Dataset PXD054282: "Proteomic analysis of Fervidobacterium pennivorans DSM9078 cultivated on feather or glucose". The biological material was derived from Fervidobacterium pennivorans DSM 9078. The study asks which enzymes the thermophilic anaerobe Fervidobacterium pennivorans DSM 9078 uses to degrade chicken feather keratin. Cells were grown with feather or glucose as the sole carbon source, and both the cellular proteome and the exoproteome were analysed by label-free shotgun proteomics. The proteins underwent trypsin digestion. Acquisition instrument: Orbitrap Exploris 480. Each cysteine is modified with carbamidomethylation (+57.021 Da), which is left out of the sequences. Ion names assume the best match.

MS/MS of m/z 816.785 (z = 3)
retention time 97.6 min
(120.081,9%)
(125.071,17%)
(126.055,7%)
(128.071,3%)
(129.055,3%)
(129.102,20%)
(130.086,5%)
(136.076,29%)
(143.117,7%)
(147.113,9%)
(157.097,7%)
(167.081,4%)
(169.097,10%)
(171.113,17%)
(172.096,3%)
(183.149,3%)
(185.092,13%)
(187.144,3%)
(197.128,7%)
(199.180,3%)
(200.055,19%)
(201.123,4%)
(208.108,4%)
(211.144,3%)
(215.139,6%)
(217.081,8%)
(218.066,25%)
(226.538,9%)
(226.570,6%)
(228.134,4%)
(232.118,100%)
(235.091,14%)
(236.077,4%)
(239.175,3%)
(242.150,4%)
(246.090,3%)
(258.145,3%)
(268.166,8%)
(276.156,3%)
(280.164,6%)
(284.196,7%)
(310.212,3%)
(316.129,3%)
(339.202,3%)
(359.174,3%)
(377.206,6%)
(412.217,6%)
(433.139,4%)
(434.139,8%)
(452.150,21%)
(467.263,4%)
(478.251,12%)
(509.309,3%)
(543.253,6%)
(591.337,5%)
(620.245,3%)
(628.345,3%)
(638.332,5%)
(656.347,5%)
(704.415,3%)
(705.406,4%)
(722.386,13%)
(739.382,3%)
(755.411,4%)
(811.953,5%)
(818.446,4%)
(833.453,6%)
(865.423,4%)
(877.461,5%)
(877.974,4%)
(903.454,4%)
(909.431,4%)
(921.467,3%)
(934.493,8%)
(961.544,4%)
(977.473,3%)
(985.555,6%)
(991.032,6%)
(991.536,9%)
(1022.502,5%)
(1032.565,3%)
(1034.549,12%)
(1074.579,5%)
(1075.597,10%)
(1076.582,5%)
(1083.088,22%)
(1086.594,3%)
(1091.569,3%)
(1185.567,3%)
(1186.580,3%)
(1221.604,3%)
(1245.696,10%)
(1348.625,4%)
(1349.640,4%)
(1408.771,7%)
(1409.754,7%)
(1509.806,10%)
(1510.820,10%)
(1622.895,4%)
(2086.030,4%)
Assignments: 129.102 -> y(1)-H2O | 130.086 -> y(1)-NH3 | 136.076 -> immonium Y | 143.117 -> a(2) | 147.113 -> y(1) | 171.113 -> b(2) | 258.145 -> y(2)-H2O | 268.166 -> internal-GIP | 276.156 -> y(2) | 284.196 -> b(3) | 359.174 -> internal-LNM | 377.206 -> y(3) | 412.217 -> internal-PSLN | 478.251 -> y(4) | 591.337 -> y(5) | 704.415 -> y(6) | 722.386 -> y(19)+++ | 755.411 -> y(13)++ | 811.953 -> y(14)++ | 833.453 -> y(7) | 877.461 -> y(15)++ | 934.493 -> y(16)++ | 961.544 -> y(8) | 991.032 -> y(17)++ | 991.536 -> y(17)++ M+1 | 1034.549 -> y(18)++ | 1074.579 -> y(19)-NH3++ | 1075.597 -> y(9) | 1083.088 -> y(19)++ | 1245.696 -> y(11) | 1408.771 -> y(12) | 1509.806 -> y(13) | 1510.820 -> y(13) M+1 | 1622.895 -> y(14)
First choice: IGIPSLNMLTYGINKELITTEK (confidence 0.99)
Modified residues: none
Formula: C110H186N26O34S
Share of listed intensity explained: 38%
Bond coverage: 19 of 21
Protein match: Bifunctional NAD(P)H-hydrate repair enzyme (nnrE, H9UCX2)
Protein positions: 211-232
Protein's organism: Fervidobacterium pennivorans
Neutral mass: 2447.333 Da
Stretches of unproven order: I1-G2, G12-I13